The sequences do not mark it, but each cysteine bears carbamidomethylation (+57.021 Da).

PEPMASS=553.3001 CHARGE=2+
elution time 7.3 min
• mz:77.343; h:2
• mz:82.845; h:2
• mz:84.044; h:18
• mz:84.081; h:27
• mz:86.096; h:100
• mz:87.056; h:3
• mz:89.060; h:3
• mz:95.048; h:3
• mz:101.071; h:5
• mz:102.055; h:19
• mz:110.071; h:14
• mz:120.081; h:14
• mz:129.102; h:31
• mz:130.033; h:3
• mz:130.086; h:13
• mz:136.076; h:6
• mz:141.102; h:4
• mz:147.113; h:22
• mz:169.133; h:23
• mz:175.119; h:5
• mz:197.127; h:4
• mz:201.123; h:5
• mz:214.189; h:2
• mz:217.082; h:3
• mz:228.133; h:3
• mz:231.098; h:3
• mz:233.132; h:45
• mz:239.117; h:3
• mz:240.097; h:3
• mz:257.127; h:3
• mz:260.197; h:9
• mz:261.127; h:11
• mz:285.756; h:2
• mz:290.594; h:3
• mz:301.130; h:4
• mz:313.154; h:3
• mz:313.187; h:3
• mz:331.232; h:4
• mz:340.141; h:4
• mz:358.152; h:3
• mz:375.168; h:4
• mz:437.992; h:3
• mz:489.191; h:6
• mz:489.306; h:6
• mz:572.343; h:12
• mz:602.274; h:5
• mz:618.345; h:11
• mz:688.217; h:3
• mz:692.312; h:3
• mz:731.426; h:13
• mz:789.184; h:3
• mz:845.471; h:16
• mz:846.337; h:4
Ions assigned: y1 +K 147.113; y2 +L 260.197; y3 +A 331.232; y5 +SA 489.306; y6 +E 618.345; y7 +I 731.426; y8 +N 845.471; b2 +M(ox)L 261.127; b3 +N 375.168; y1-H2O 129.102; y1-NH3 130.086; b2-CH4SO 197.127; a2 233.132; int. ES 217.082; int. LN 228.133; imm. E-H2O 84.044; imm. K-NH3 84.081; imm. L/I 86.096; imm. N 87.056; imm. E 102.055
Top candidate: M(ox)LNIESAALK
Assignment confidence: uncertain, 50%
Could also be: M(ox)INIESAALK [uncertain, 50%]
Neutral mass: 1104.586 Da
Likely also present: HYGMLEDIQQNPSKPTNLK (4+), giving b2 301.130; b3 358.152; b4 489.191; y5 572.343; b5 602.274

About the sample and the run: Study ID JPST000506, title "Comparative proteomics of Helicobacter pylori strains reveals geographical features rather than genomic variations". Digestion of the proteins employed trypsin.